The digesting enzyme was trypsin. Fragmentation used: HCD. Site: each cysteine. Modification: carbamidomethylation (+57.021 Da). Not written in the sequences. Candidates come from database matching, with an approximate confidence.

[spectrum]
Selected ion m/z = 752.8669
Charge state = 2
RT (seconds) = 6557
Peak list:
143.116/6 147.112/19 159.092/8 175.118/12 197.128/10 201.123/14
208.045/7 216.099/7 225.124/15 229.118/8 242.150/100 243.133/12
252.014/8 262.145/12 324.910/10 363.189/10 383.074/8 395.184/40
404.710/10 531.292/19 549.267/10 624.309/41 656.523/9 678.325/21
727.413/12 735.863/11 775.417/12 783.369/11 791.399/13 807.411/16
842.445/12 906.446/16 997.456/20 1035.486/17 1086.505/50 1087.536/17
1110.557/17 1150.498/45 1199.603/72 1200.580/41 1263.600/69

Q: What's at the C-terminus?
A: Arginine (R)

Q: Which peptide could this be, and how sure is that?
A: {"LQIDEDLM[Oxidation]GELGR": "99%"}

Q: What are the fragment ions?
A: y1 (175.12) | b2-NH3 (225.12) | b2 (242.15) | y5 (531.29) | y6 (678.33) | y7-CH4SO (727.41) | y7 (791.40) | y8 (906.45) | y9 (1035.49) | y10-CH4SO (1086.51) | y10 (1150.50) | y11 (1263.60)

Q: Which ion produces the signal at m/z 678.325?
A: m/z 678.325: y6, the last 6 residues (MGELGR), charge 1+.